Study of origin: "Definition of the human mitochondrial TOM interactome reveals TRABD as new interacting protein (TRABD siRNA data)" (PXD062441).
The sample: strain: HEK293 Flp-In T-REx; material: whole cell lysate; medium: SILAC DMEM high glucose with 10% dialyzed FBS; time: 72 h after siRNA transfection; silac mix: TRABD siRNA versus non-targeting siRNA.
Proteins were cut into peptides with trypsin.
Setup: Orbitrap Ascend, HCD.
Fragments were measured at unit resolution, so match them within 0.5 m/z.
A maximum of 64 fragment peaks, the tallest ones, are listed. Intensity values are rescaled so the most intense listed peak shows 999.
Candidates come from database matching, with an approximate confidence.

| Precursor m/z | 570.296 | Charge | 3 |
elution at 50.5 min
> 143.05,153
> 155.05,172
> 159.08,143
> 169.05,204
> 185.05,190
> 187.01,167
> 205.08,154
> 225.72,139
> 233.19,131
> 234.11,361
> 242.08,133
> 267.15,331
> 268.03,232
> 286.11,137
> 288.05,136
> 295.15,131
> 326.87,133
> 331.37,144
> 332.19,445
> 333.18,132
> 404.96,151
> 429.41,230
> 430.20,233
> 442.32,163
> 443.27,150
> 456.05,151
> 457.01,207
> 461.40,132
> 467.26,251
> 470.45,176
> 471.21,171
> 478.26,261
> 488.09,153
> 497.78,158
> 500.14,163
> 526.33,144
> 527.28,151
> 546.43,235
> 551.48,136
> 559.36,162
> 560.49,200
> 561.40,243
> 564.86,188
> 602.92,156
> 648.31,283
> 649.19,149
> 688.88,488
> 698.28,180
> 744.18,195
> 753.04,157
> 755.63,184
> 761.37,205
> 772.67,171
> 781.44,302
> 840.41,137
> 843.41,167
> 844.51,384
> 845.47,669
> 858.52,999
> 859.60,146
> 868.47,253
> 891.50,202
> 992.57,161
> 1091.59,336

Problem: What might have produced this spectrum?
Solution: FGQGDLPK[+8.0142]PINSDFR[+10.0083], confident

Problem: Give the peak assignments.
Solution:
- 185.05: y1
- 332.19: y2
- 648.31: y5
- 761.37: y6
- 858.52: y7
- 497.78: y8++
- 1091.59: y9
- 546.43: y9++
- 602.92: y10++
- 688.88: y12++
- 753.04: y13++
- 781.44: y14++
- 205.08: b2
- 430.20: y3-NH3 or y7++
- 649.19: y5 iso1
- 859.60: y7 iso1

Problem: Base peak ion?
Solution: At m/z 858.52: y7, corresponding to the last 7 residues (PINSDFR), charge 1+.

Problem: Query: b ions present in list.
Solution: b2.

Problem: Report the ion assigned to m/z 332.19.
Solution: Ion: y2. m/z: 332.19. Corresponds to the last 2 residues (FR), charge 1+.

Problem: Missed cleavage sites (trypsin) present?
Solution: There are none.